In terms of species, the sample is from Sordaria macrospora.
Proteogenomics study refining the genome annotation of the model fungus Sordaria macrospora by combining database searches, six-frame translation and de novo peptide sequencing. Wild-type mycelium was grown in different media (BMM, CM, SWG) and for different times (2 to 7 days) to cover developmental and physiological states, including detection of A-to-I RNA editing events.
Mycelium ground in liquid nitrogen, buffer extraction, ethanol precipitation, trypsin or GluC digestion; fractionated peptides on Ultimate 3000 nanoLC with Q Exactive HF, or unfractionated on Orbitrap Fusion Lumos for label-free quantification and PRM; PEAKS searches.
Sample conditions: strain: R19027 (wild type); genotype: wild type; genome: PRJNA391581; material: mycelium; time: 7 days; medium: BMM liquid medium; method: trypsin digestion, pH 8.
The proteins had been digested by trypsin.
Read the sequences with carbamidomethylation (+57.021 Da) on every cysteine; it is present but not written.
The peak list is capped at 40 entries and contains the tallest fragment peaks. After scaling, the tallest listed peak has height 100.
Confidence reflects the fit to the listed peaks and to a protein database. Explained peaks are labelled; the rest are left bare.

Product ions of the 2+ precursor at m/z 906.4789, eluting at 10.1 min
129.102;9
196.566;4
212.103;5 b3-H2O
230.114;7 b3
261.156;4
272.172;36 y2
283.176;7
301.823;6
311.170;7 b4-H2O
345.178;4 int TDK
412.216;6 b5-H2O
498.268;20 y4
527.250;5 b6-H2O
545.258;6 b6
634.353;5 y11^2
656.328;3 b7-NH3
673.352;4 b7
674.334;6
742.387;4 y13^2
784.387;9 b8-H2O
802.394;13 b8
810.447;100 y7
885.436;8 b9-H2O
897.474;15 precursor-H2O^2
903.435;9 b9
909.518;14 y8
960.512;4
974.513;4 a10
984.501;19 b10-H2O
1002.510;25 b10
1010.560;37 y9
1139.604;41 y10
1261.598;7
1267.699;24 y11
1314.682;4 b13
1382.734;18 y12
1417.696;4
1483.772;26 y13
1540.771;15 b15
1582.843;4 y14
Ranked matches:
* AGTVTDKETVPSKPEPR | 0.99
PTMs: none | Theoretical neutral mass: 1810.9425 Da | Explained intensity: 91% | From protein: Mucin-7 protein (SMACR_00497, A0A8S9A2Q8) | Protein's organism: Sordaria macrospora | Measured neutral mass: 1810.943 Da | Order not fixed by the main ion series: A1-T3, P11-K13, P14-E15, P16-R17